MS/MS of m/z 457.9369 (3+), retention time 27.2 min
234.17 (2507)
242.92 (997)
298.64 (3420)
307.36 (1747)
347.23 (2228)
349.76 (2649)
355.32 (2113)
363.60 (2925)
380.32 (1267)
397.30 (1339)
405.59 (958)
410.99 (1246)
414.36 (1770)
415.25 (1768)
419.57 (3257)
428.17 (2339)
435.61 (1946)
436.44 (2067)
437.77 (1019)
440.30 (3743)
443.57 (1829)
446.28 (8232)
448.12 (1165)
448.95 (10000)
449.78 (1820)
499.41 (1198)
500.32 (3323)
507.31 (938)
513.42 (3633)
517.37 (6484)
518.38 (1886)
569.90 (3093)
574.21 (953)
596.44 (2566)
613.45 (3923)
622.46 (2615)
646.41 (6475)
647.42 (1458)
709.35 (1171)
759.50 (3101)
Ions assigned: 234.17 [y2]; 347.23 [y3]; 446.28 [y4]; 517.37 [y5]; 646.41 [y6]; 759.50 [y7]; 622.46 [y11^2]; 307.36 [b5^2]; 428.17 [b7^2]; 513.42 [b9^2]; 569.90 [b10^2]; 242.92 [b4^2 or b6^3]; 380.32 [y7^2 or b10^3]; 613.45 [b11^2 or b5]; 518.38 [y5 iso1]; 647.42 [y6 iso1]
Peptide: KRQAELEAVISK
Confidence in the match: secure
Modifications: none; Chemical formula: C59H106N18O19; Calculated mass: 1370.7882 Da; Error: +0.5 ppm; Matched intensity: 49%; Protein's organism: Bacillus subtilis

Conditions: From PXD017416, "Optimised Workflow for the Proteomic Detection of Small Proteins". Sample organism: Bacillus subtilis subsp. subtilis str. 168. Recorded for this sample: strain: 168 trp+; material: cells; extract: Lys-C digest; method: LTQ Orbitrap Elite, CID. Ions fragmented via CID. MS2 resolution: low (0.5 m/z tolerance).